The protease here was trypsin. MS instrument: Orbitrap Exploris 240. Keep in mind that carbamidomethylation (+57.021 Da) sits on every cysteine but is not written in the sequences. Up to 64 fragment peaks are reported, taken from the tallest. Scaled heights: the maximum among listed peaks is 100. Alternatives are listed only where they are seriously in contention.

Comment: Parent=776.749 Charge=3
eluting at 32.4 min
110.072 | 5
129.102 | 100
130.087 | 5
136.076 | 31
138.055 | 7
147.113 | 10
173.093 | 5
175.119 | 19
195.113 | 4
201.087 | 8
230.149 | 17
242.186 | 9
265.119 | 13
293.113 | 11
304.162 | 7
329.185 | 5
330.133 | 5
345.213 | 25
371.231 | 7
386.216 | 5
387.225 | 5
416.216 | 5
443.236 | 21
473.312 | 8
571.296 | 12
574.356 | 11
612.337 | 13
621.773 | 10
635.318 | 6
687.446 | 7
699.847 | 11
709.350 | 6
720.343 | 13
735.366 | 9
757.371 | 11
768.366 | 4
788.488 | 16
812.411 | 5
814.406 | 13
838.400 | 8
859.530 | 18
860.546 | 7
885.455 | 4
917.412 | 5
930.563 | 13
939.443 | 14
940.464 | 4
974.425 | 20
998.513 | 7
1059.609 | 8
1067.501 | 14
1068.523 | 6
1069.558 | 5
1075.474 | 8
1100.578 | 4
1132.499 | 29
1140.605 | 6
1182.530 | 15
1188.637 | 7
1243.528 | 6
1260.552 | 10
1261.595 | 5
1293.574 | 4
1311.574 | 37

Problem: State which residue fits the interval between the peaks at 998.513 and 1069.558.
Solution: Gap of 71.045 observed, consistent with residue mass 71.037 for alanine (A).

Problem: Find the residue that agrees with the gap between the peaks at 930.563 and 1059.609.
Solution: Subtraction gives 129.046, which matches the residue mass of glutamate (E) (129.043).

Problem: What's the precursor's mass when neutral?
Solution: 2327.225 Da, calculated as (m/z − 1.00728) × 3.

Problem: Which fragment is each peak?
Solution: 147.11 y1 +K; 345.21 y3 +PT; 473.31 y4 +K; 574.36 y5 +T; 687.45 y6 +I; 788.49 y7 +T; 859.53 y8 +A; 930.56 y9 +A; 1059.61 y10 +E; 1188.64 y11 +E; 1100.58 y21++; 329.19 b3 +KAE; 416.22 b4 +S; 612.34 b6 +PV; 998.51 b9 +KEE; 1069.56 b10 +A; 1140.61 b11 +A; 635.32 b12++ +E; 699.85 b13++ +E; 735.37 b14++ +A; 129.10 y1-H2O; 130.09 y1-NH3; 230.15 y2-H2O; 812.41 b16-H2O++; 330.13 EEA internal; 387.23 ATIT internal

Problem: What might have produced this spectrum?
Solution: KAESPVKEEAAEEAATITKPTK
Match probability: 0.99
Alternatives: none

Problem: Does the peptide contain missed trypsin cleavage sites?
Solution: Yes, 2; the enzyme did not cut after K1 and K7.